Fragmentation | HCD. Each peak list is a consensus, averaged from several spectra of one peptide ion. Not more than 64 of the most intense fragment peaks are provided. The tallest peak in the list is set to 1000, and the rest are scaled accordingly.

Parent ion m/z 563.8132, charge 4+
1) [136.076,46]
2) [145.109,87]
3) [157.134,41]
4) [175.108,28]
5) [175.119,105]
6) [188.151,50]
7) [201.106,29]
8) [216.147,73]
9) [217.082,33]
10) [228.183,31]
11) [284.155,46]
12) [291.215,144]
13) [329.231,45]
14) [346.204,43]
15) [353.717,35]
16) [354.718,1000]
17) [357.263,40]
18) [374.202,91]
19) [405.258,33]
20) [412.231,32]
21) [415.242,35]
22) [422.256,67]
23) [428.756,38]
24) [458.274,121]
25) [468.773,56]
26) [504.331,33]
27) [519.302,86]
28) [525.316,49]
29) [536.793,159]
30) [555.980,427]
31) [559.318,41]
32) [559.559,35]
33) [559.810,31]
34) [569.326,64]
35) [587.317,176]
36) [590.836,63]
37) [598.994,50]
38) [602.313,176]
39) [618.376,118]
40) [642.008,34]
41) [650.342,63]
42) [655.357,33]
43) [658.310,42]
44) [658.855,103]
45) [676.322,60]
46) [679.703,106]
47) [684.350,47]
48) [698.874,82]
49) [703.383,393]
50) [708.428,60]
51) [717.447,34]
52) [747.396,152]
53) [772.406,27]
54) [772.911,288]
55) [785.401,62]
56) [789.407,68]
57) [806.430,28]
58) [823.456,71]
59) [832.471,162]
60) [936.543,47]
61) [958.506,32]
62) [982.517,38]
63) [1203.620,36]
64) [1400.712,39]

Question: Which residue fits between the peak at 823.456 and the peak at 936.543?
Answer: With a residue mass of 113.084, leucine or isoleucine (L/I) matches the gap of 113.087.

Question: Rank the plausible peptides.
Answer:
  [+144.1021]-ALEELRSEMILDFNK[+144.1021]R - 0.99

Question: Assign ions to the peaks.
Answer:
| m/z | ion |
|---|---|
| 175.119 | y1 |
| 708.428 | y4 |
| 354.718 | y4^2 |
| 823.456 | y5 |
| 412.231 | y5^2 |
| 936.543 | y6 |
| 468.773 | y6^2 |
| 525.316 | y7^2 |
| 590.836 | y8^2 |
| 655.357 | y9^2 |
| 698.874 | y10^2 |
| 555.980 | y12^3 |
| 598.994 | y13^3 |
| 642.008 | y14^3 |
| 679.703 | y15^3 |
| 216.147 | b1 |
| 329.231 | b2 |
| 458.274 | b3 |
| 587.317 | b4 |
| 428.756 | b6^2 |
| 536.793 | b8^2 |
| 1203.620 | b9 |
| 602.313 | b9^2 |
| 658.855 | b10^2 |
| 772.911 | b12^2 |
| 346.204 | y4-NH3^2 |
| 806.430 | y5-NH3 |
| 650.342 | b10-NH3^2 |
| 188.151 | a1 |
| 559.318 | prec-H2O^4 |
| 559.559 | prec-NH3^4 |
| 217.082 | SE internal |
| 145.109 | tag ion |
| 559.810 | prec-NH3^4+i |

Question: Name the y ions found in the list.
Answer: y1, y4, y5, y6, y7, y8, y9, y10, y12, y13, y14 and y15.

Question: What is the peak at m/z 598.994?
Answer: Identity of m/z 598.994: y13^3 - the last 13 residues (ELRSEMILDFNKR), charge 3+.

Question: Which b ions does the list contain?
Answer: b1, b2, b3, b4, b6, b8, b9, b10 and b12.